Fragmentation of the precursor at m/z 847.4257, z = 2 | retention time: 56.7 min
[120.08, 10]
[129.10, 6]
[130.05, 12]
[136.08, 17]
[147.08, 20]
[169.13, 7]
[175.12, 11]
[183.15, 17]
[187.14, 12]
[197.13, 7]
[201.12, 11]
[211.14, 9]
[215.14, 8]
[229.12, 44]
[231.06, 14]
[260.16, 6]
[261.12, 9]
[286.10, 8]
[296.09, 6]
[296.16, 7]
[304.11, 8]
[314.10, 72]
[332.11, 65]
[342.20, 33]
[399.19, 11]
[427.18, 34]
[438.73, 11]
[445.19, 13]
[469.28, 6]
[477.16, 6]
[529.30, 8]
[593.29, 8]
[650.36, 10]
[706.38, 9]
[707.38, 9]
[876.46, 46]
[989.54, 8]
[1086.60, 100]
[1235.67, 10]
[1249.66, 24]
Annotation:
175.12,y1
650.36,y5
876.46,y7
438.73,y7++
989.54,y8
1086.60,y9
1249.66,y10
231.06,b2
332.11,b3
445.19,b4
314.10,b3-H2O
427.18,b4-H2O
304.11,a3
183.15,internal-PL-CO
187.14,internal-TI-CO
197.13,internal-TI-H2O
211.14,internal-PL
215.14,internal-TI
261.12,internal-YP
120.08,Imm-F
136.08,Imm-Y
Rank 1: DDTIYPLPETLNFR (confidence 0.99)
Modified residues: none
Matched intensity: 69%
Bonds covered: 8 of 13
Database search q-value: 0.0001
Measured neutral mass: 1692.837 Da

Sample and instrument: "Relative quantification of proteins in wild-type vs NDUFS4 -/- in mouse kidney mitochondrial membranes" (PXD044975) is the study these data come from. The sample under study is from Mus musculus. Kidney mitochondrial membranes (20 µg) digested with trypsin in 0.5% deoxycholate for 48 h; deoxycholate removed by ethyl acetate extraction; nano C18 reverse-phase LC, 84 min gradient; Q Exactive Plus, HCD top-10 DDA, label-free. Sample details: material: kidney mitochondrial membranes; genotype: Ndufs4 knockout (-/-); health: Leigh syndrome model; time: age 4-5 weeks. Cleavage enzyme: trypsin. Peptides were fragmented with HCD.